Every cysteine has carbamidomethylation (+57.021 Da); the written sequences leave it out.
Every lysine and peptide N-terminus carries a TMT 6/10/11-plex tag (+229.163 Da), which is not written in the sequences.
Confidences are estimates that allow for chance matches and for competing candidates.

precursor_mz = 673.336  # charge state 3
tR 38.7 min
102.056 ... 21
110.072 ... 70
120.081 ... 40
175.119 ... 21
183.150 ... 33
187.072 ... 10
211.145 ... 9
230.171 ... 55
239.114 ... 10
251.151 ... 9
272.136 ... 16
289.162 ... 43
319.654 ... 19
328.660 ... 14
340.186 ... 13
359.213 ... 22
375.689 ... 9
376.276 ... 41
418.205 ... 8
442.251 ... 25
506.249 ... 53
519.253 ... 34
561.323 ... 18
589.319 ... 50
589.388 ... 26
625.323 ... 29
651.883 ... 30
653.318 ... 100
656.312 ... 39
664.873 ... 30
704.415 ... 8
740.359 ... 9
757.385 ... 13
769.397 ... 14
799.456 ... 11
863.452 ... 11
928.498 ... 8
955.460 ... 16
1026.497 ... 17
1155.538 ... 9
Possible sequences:
1. EM(+15.99)FPIEAGEIHTENR, near certain
Modified residues: oxidation on M2
Molecular formula: C84[13C]4H137N22[15N]O29S
Matched intensity: 82%
Backbone bonds with an ion: 12 of 14
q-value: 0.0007
Protein's organism: Mus musculus
Marked peaks: 102.056 [E immonium] | 110.072 [H immonium] | 120.081 [F immonium] | 175.119 [y1] | 183.150 [int. PI-CO] | 187.072 [int. GE] | 211.145 [int. PI] | 230.171 [cleaved tag] | 239.114 [int. HT] | 251.151 [int. IH] | 272.136 [y2-NH3] | 289.162 [y2] | 319.654 [y5-H2O^2] | 328.660 [y5^2] | 340.186 [int. PIE] | 359.213 [b1] | 418.205 [y3] | 442.251 [b2-CH4SO] | 506.249 [b2] | 519.253 [y4] | 589.319 [b3-CH4SO] | 625.323 [a3] | 653.318 [b3] | 656.312 [y5] | 769.397 [y6] | 799.456 [b5-CH4SO] | 863.452 [b5] | 928.498 [b6-CH4SO] | 955.460 [y8] | 1026.497 [y9] | 1155.538 [y10]

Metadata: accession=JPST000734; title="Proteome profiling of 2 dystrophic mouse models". The specimen is from Mus musculus. Recorded for this sample: strain: C57BL/6 background; material: tibialis anterior muscle; health: mixed: healthy and Duchenne muscular dystrophy models; time: 16 weeks of age; multiplexed genotypes: wild type, mdx, mdx52 (3 mice each); fraction: IEF fraction 40. Protease for the digest: trypsin. Setup: Q Exactive, HCD.